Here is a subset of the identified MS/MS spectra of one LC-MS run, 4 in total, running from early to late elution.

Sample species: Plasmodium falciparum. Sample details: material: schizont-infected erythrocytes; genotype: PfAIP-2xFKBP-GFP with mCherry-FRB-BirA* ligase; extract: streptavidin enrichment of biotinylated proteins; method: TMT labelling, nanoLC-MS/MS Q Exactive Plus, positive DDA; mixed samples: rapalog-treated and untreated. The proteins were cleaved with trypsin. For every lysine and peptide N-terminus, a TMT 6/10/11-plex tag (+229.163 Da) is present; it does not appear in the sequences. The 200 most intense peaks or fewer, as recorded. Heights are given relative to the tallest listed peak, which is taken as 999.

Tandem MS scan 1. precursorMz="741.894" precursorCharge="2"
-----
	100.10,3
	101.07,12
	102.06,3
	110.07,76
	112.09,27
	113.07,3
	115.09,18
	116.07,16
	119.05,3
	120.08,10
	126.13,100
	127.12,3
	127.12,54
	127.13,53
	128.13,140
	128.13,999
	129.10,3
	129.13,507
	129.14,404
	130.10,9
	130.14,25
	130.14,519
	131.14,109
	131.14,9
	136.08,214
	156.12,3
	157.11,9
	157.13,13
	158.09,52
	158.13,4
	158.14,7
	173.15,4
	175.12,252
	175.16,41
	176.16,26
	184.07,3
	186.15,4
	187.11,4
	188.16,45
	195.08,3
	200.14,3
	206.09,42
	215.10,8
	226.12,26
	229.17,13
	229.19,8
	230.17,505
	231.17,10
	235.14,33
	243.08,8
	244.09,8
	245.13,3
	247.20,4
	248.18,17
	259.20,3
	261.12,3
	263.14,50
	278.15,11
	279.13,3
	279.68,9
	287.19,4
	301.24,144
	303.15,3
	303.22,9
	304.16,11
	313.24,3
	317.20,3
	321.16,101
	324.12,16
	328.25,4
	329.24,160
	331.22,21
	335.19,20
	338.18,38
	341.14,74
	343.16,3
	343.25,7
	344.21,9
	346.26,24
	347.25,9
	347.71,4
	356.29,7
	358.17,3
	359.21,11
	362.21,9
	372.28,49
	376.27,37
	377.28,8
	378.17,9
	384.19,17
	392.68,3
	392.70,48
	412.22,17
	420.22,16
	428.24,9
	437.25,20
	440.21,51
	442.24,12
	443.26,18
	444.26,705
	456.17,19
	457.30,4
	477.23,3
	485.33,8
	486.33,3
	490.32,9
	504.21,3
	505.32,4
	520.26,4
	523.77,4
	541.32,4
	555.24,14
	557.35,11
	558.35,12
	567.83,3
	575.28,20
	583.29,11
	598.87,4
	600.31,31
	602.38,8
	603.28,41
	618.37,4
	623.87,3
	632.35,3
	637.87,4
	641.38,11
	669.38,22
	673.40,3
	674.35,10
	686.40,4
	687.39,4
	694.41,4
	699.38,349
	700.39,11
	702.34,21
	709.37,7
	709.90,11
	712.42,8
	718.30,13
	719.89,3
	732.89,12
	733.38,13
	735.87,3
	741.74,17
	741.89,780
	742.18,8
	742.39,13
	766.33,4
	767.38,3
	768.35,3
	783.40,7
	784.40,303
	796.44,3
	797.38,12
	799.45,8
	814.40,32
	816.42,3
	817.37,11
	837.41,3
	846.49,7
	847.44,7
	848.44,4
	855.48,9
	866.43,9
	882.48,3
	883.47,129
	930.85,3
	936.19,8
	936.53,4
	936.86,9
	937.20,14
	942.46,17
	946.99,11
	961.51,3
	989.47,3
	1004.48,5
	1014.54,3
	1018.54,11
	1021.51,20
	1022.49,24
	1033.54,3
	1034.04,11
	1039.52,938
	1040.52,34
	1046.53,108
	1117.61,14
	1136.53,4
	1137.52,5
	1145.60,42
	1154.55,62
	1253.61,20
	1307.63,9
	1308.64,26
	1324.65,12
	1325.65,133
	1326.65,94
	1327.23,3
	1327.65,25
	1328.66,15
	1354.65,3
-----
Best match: VDPQDVYVYR
How sure: very strong, 99%
Elemental formula: C65[13C]4H104N15[15N]O20; Calculated mass: 1481.7717 Da; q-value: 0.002; Residues the ladder does not order: none
Peak labels: 101.07 -> immonium Q, 112.09 -> immonium R-NH3, 126.13 -> tag reporter, 127.12 -> tag reporter, 127.12 -> tag reporter, 127.13 -> tag reporter, 128.13 -> tag reporter, 128.13 -> tag reporter, 129.13 -> tag reporter, 129.14 -> tag reporter, 130.14 -> tag reporter, 130.14 -> tag reporter, 131.14 -> tag reporter, 131.14 -> tag reporter, 136.08 -> immonium Y, 157.11 -> y1-H2O, 158.09 -> y1-NH3, 175.12 -> y1, 187.11 -> int(DV-CO), 215.10 -> int(DV), 226.12 -> int(PQ), 230.17 -> whole tag, 231.17 -> whole tag iso1, 235.14 -> int(VY-CO), 244.09 -> int(QD), 263.14 -> int(VY), 301.24 -> a1, 321.16 -> y2-NH3, 329.24 -> b1, 338.18 -> y2, 341.14 -> int(DPQ), 343.16 -> int(QDV), 362.21 -> int(VYV), 378.17 -> int(DVY), 420.22 -> y3-NH3, 437.25 -> y3, 440.21 -> int(PQDV), 444.26 -> b2, 456.17 -> int(DPQD), 477.23 -> int(DVYV), 520.26 -> y8++, 541.32 -> b3, 583.29 -> y4-NH3, 600.31 -> y4, 603.28 -> int(PQDVY), 641.38 -> a4, 669.38 -> b4, 699.38 -> y5, 700.39 -> y5 iso1, 702.34 -> int(PQDVYV), 732.89 -> p-H2O++, 733.38 -> p-NH3++, 741.89 -> p++, 742.39 -> p++ iso1, 767.38 -> b5-NH3, 784.40 -> b5, 797.38 -> y6-NH3, 814.40 -> y6, 855.48 -> a6, 883.47 -> b6, 942.46 -> y7, 1018.54 -> a7, 1021.51 -> y8-H2O, 1022.49 -> y8-NH3, 1039.52 -> y8, 1040.52 -> y8 iso1, 1046.53 -> b7, 1117.61 -> a8, 1136.53 -> y9-H2O, 1137.52 -> y9-NH3, 1145.60 -> b8, 1154.55 -> y9

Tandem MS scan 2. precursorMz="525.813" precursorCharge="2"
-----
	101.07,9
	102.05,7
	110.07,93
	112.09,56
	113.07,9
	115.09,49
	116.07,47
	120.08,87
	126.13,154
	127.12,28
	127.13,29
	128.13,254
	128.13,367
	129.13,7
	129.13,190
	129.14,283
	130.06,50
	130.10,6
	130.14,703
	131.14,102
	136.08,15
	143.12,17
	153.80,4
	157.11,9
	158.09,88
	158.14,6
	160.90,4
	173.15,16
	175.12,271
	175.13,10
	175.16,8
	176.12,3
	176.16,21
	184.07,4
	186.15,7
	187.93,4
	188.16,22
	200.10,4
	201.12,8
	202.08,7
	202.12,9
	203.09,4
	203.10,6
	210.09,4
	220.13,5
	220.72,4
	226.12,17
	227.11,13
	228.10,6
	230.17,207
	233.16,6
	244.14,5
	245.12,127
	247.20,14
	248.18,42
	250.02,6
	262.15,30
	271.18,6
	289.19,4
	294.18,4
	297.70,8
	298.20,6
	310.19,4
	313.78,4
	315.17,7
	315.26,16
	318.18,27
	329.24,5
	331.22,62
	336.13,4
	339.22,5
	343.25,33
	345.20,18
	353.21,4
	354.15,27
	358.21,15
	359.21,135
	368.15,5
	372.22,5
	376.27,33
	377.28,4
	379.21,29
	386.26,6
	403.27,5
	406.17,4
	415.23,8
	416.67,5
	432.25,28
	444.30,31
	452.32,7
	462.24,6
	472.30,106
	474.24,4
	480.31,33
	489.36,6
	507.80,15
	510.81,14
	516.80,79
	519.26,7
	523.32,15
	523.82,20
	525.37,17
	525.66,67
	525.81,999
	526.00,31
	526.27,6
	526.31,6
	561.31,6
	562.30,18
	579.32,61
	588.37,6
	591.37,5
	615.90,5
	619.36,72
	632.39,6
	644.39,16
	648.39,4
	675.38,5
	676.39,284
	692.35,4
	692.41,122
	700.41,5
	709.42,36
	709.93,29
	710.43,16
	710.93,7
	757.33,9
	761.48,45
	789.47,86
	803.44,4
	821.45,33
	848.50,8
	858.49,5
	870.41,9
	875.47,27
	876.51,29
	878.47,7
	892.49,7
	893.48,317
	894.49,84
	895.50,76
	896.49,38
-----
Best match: EIFGISR
How sure: very strong, 98%
Elemental formula: C45[13C]4H80N11[15N]O13; Calculated mass: 1049.6072 Da; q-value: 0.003; Residues the ladder does not order: none
Peak labels: 102.05 -> immonium E, 112.09 -> immonium R-NH3, 120.08 -> immonium F, 126.13 -> tag reporter, 127.12 -> tag reporter, 127.13 -> tag reporter, 128.13 -> tag reporter, 128.13 -> tag reporter, 129.13 -> tag reporter, 129.13 -> tag reporter, 129.14 -> tag reporter, 130.14 -> tag reporter, 131.14 -> tag reporter, 157.11 -> y1-H2O, 158.09 -> y1-NH3, 175.12 -> y1, 176.12 -> y1 iso1, 201.12 -> int(IS), 230.17 -> whole tag, 244.14 -> y2-H2O, 245.12 -> y2-NH3, 262.15 -> y2, 318.18 -> int(IFG), 331.22 -> a1, 358.21 -> y3-NH3, 359.21 -> b1, 415.23 -> y4-NH3, 432.25 -> y4, 444.30 -> a2, 472.30 -> b2, 516.80 -> p-H2O++, 525.81 -> p++, 526.31 -> p++ iso1, 561.31 -> y5-H2O, 562.30 -> y5-NH3, 579.32 -> y5, 591.37 -> a3, 619.36 -> b3, 648.39 -> a4, 675.38 -> y6-NH3, 676.39 -> b4, 692.41 -> y6, 761.48 -> a5, 789.47 -> b5, 848.50 -> a6, 858.49 -> b6-H2O, 876.51 -> b6

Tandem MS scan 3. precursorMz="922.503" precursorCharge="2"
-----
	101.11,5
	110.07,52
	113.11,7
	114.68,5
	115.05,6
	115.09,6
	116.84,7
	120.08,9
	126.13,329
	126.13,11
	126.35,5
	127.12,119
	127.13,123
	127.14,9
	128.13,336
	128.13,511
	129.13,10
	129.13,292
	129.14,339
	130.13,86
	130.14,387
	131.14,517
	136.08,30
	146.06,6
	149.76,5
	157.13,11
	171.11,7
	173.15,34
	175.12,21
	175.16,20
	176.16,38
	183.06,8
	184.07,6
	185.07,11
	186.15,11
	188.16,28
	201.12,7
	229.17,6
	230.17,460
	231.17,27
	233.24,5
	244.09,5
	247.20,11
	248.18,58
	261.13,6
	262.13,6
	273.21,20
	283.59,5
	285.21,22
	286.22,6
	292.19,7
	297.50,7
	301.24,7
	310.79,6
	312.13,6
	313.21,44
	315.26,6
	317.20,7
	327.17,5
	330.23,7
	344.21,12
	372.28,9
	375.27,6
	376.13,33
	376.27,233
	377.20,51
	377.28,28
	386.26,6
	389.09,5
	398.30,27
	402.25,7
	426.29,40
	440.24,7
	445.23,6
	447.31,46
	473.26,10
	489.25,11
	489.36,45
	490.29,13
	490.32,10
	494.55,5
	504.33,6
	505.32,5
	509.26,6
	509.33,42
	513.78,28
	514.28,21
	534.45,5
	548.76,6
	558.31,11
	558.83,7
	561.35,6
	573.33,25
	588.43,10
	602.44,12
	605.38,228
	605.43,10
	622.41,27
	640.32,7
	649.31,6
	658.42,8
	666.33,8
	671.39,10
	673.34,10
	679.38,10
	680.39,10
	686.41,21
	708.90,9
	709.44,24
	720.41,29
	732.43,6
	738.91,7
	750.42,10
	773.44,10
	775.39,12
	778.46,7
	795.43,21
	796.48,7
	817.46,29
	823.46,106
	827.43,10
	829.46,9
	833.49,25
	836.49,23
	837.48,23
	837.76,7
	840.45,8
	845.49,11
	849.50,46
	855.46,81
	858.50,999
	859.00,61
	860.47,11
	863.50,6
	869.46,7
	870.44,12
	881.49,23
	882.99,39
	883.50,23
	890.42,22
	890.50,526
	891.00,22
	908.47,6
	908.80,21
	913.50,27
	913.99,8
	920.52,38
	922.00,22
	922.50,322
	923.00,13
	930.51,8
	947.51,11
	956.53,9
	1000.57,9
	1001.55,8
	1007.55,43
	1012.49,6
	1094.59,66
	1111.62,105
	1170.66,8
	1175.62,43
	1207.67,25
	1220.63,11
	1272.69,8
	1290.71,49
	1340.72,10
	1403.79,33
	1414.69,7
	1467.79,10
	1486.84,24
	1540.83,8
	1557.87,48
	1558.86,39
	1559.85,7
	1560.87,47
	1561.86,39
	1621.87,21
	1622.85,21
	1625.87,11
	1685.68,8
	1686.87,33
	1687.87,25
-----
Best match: M[+15.9949]LM[+15.9949]LSSSLDGTAK
How sure: very strong, 99%
Elemental formula: C72[13C]8H140N16[15N]2O26S2; Calculated mass: 1842.9837 Da; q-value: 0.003; Residues the ladder does not order: G10-T11
Peak labels: 126.13 -> tag reporter, 126.13 -> tag reporter, 127.12 -> tag reporter, 127.13 -> tag reporter, 127.14 -> tag reporter, 128.13 -> tag reporter, 128.13 -> tag reporter, 129.13 -> tag reporter, 129.13 -> tag reporter, 129.14 -> tag reporter, 130.13 -> tag reporter, 130.14 -> tag reporter, 131.14 -> tag reporter, 230.17 -> whole tag, 231.17 -> whole tag iso1, 376.27 -> y1, 377.20 -> b1, 377.28 -> y1 iso1, 426.29 -> b2-CH4SO, 447.31 -> y2, 490.29 -> b2, 573.33 -> b3-CH4SO, 605.38 -> y4, 686.41 -> b4-CH4SO, 720.41 -> y5, 773.44 -> b5-CH4SO, 833.49 -> y6, 860.47 -> b6-CH4SO, 890.50 -> p-CH4SO++, 891.00 -> p-CH4SO++ iso1, 913.50 -> p-H2O++, 913.99 -> p-H2O++ iso1, 920.52 -> y7, 922.50 -> p++, 923.00 -> p++ iso1, 1007.55 -> y8, 1094.59 -> y9, 1175.62 -> b9-CH4SO, 1207.67 -> y10, 1290.71 -> y11-CH4SO, 1403.79 -> y12-CH4SO, 1467.79 -> y12

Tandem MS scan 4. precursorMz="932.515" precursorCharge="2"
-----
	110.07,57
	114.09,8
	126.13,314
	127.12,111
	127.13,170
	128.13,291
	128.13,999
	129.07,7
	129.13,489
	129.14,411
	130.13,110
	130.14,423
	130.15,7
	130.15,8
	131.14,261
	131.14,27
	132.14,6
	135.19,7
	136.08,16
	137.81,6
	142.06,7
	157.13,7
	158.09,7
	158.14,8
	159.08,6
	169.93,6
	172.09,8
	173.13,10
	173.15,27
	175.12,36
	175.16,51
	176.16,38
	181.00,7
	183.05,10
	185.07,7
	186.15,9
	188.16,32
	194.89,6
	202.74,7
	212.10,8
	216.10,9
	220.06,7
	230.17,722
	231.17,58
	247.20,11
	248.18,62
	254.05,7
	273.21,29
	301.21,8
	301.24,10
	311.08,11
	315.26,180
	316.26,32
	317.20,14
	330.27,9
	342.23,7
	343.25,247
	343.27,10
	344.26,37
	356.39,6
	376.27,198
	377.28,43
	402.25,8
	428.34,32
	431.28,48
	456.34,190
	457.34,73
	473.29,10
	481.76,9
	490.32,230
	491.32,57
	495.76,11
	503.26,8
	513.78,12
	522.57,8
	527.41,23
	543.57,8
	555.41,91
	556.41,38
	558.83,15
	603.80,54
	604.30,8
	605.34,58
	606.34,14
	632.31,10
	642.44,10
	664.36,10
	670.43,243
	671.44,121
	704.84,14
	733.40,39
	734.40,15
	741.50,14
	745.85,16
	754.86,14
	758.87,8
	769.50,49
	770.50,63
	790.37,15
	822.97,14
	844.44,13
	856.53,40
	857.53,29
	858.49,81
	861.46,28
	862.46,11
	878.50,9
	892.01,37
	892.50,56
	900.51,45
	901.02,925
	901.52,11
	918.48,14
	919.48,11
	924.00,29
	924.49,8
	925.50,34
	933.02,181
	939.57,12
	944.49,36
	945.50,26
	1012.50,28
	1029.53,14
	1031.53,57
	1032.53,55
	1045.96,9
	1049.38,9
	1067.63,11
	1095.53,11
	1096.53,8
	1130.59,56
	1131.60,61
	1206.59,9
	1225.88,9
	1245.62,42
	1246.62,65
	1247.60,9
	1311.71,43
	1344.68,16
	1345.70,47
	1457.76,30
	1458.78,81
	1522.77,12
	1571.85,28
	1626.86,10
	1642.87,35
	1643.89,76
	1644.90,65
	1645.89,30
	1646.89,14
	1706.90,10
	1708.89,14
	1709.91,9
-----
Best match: ILVDVSM[+15.9949]QQDNK
How sure: very strong, 99%
Elemental formula: C74[13C]8H140N18[15N]2O26S; Calculated mass: 1863.0177 Da; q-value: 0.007; Residues the ladder does not order: none
Peak labels: 126.13 -> tag reporter, 127.12 -> tag reporter, 127.13 -> tag reporter, 128.13 -> tag reporter, 128.13 -> tag reporter, 129.13 -> tag reporter, 129.14 -> tag reporter, 130.13 -> tag reporter, 130.14 -> tag reporter, 130.15 -> tag reporter, 130.15 -> tag reporter, 131.14 -> tag reporter, 131.14 -> tag reporter, 132.14 -> tag reporter iso1, 230.17 -> whole tag, 231.17 -> whole tag iso1, 315.26 -> a1, 316.26 -> a1 iso1, 343.25 -> b1, 344.26 -> b1 iso1, 376.27 -> y1, 377.28 -> y1 iso1, 428.34 -> a2, 456.34 -> b2, 457.34 -> b2 iso1, 473.29 -> y2-NH3, 490.32 -> y2, 491.32 -> y2 iso1, 527.41 -> a3, 555.41 -> b3, 556.41 -> b3 iso1, 605.34 -> y3, 606.34 -> y3 iso1, 642.44 -> a4, 670.43 -> b4, 671.44 -> b4 iso1, 733.40 -> y4, 734.40 -> y4 iso1, 741.50 -> a5, 769.50 -> b5, 844.44 -> y5-NH3, 856.53 -> b6, 857.53 -> b6 iso1, 861.46 -> y5, 862.46 -> y5 iso1, 900.51 -> p-CH4SO++, 924.00 -> p-NH3++, 939.57 -> b7-CH4SO, 944.49 -> y6-CH4SO, 945.50 -> y6-CH4SO iso1, 1031.53 -> y7-CH4SO, 1032.53 -> y7-CH4SO iso1, 1067.63 -> b8-CH4SO, 1095.53 -> y7, 1096.53 -> y7 iso1, 1130.59 -> y8-CH4SO, 1131.60 -> y8-CH4SO iso1, 1245.62 -> y9-CH4SO, 1246.62 -> y9-CH4SO iso1, 1344.68 -> y10-CH4SO